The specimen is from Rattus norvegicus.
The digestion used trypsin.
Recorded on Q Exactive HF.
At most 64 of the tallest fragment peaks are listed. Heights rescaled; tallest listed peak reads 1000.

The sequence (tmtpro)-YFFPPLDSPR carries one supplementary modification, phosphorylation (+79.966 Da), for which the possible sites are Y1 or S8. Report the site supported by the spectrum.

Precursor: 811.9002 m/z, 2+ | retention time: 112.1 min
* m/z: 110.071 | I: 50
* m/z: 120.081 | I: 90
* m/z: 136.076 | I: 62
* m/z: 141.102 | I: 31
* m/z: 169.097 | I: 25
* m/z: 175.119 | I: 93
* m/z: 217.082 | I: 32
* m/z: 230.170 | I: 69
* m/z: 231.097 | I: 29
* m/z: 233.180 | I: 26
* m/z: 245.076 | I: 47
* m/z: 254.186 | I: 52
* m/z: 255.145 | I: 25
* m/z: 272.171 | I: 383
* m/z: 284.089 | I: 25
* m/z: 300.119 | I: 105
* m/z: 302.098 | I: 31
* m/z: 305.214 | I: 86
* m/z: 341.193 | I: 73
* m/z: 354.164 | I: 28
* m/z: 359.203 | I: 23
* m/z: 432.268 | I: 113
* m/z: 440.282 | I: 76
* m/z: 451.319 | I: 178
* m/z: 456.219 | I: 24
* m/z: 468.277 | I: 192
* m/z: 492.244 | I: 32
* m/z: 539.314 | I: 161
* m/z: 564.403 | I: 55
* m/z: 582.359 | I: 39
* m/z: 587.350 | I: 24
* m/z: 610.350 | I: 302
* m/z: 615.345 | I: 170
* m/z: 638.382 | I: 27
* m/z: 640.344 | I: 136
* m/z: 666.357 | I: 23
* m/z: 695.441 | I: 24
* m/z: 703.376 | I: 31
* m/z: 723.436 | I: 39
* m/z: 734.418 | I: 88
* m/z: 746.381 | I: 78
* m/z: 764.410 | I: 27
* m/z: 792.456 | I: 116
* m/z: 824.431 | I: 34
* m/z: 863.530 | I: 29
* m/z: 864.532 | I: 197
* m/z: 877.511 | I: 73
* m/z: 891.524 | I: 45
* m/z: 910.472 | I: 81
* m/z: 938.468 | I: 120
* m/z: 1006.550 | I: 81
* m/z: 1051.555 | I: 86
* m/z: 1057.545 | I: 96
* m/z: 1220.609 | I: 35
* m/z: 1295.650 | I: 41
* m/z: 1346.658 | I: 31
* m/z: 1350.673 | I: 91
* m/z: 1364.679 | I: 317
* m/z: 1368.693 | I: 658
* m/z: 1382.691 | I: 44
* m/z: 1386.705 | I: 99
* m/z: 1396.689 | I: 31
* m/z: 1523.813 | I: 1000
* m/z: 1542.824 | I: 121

It sits on S8: (tmtpro)-YFFPPLDS(ph)PR. b1 at 468.277 and b2 at 615.345 will fit S8 but will not fit Y1.

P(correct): 0.99
Peak identities:
m/z 175.119: y1 +R
m/z 272.171: y2 +P
m/z 468.277: b1 +(tmtpro)-Y
m/z 615.345: b2 +F
m/z 255.145: y2-17
m/z 341.193: y3-98
m/z 456.219: y4-98
m/z 666.357: y6-98
m/z 910.472: y8-98
m/z 1057.545: y9-98
m/z 440.282: a1
m/z 587.350: a2
m/z 734.418: a3
m/z 120.081: Imm-F
m/z 136.076: Imm-Y
m/z 305.214: cleaved tag